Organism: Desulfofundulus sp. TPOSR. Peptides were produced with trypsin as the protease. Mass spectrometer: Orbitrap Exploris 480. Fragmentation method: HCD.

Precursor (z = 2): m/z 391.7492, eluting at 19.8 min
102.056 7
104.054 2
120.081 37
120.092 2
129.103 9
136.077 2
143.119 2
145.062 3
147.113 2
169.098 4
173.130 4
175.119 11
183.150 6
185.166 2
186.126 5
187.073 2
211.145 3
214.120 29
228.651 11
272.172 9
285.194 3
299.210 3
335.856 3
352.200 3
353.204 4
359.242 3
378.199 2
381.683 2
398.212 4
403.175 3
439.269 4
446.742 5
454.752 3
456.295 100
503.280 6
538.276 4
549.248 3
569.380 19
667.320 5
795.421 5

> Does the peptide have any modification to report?
No modifications to list.

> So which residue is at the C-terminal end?
It is arginine (R).

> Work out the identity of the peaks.
y1+: 175.119
int LP-CO: 183.150
a3+: 186.126
int LP: 211.145
b3+: 214.120
y4++: 228.651
y5++: 285.194
y3+: 359.242
y4-NH3+: 439.269
y4+: 456.295
y5+: 569.380

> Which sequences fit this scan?
AAALPIAR
How sure: 95%

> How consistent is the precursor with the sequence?
theoretical_mz=391.7478; error=+3.6 ppm.

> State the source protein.
IS200/IS605 family element transposase accessory protein TnpB (GFC01_09270, A0A6N7ITM3, Desulfofundulus thermobenzoicus), residues 477 to 484.

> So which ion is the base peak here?
At m/z 456.295 the ion is y4+, which denotes the last 4 residues (PIAR), charge 1+.